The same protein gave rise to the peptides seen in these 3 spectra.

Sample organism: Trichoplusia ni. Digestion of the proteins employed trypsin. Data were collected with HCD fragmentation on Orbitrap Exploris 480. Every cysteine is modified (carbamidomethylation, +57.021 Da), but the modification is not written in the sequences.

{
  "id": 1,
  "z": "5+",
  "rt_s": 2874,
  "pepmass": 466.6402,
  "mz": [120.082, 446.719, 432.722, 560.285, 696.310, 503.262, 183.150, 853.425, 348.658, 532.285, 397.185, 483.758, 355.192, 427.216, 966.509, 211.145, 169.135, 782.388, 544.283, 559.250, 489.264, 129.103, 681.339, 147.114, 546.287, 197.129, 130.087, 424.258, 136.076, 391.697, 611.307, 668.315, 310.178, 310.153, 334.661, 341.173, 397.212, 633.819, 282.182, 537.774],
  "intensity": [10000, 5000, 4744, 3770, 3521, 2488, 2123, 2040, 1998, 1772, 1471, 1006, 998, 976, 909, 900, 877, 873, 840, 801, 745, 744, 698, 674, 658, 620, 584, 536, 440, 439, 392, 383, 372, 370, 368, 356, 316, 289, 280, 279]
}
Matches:
#1 RGSEEHPVINFPLATHFSYK (99%)
Assigned peaks: 120.082: F immonium | 129.103: y1-H2O | 130.087: y1-NH3 | 136.076: Y immonium | 147.114: y1 | 169.135: internal PV-CO | 183.150: internal PL-CO | 197.129: internal PV | 211.145: internal PL | 282.182: internal PLA | 310.153: internal ATH | 310.178: y2 | 341.173: y5++ | 348.658: b6++ | 355.192: y9+++ | 391.697: y6++ | 397.185: b7++ | 397.212: y3 | 424.258: internal PVIN | 427.216: y7++ | 446.719: b8++ | 483.758: y8++ | 503.262: b9++ | 532.285: y9++ | 544.283: y4 | 559.250: b5 | 560.285: b10++ | 633.819: b11++ | 668.315: a6 | 681.339: y5 | 696.310: b6 | 782.388: y6 | 853.425: y7 | 966.509: y8

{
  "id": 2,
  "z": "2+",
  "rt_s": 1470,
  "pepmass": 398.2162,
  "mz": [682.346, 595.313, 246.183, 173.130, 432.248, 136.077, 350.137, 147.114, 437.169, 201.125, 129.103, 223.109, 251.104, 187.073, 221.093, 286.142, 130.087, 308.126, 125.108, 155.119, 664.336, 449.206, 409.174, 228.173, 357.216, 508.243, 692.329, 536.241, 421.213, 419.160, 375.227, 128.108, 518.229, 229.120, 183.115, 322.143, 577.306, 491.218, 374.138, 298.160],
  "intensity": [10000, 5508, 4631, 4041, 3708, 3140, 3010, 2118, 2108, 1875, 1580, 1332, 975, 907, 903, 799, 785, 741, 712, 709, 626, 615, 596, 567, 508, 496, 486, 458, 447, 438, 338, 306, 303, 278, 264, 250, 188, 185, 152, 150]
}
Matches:
#1 LSYGEVK (99%)
Assigned peaks: 129.103: y1-H2O | 130.087: y1-NH3 | 136.077: Y immonium | 147.114: y1 | 173.130: a2 | 183.115: b2-H2O | 187.073: internal GE | 201.125: b2 | 221.093: internal YG | 223.109: internal SY-CO | 228.173: y2-H2O | 229.120: internal EV | 246.183: y2 | 251.104: internal SY | 286.142: internal GEV | 298.160: y5++ | 308.126: internal SYG | 350.137: internal YGE | 357.216: y3-H2O | 375.227: y3 | 421.213: b4 | 432.248: y4 | 437.169: internal SYGE | 449.206: internal YGEV | 577.306: y5-H2O | 595.313: y5 | 664.336: y6-H2O | 682.346: y6

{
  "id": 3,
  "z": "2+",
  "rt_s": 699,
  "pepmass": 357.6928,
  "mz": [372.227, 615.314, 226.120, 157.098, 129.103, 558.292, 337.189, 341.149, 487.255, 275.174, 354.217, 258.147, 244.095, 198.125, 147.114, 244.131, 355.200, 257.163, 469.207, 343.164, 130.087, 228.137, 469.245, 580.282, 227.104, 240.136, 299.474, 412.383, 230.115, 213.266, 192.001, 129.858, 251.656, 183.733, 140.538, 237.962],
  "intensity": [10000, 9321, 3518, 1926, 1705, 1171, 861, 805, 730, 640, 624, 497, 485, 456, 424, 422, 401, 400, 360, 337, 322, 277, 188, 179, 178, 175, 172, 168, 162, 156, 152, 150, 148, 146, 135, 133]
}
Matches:
#1 VGADPQK (99%)
Assigned peaks: 129.103: a2 | 130.087: y1-NH3 | 147.114: y1 | 157.098: b2 | 198.125: internal PQ-CO | 226.120: internal PQ | 228.137: b3 | 244.095: internal GAD | 244.131: y4++ | 257.163: y2-H2O | 258.147: y2-NH3 | 275.174: y2 | 341.149: internal DPQ | 343.164: b4 | 354.217: y3-H2O | 355.200: y3-NH3 | 372.227: y3 | 469.245: y4-H2O | 487.255: y4 | 558.292: y5 | 615.314: y6

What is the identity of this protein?
Single-stranded DNA-binding protein, mitochondrial (LOC113508427, A0A7E5X262).

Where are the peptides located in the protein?
VGADPQK (45-51), RGSEEHPVINFPLATHFSYK (52-71), LSYGEVK (113-119).

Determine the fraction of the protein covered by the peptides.
34 out of 146 residues (23%).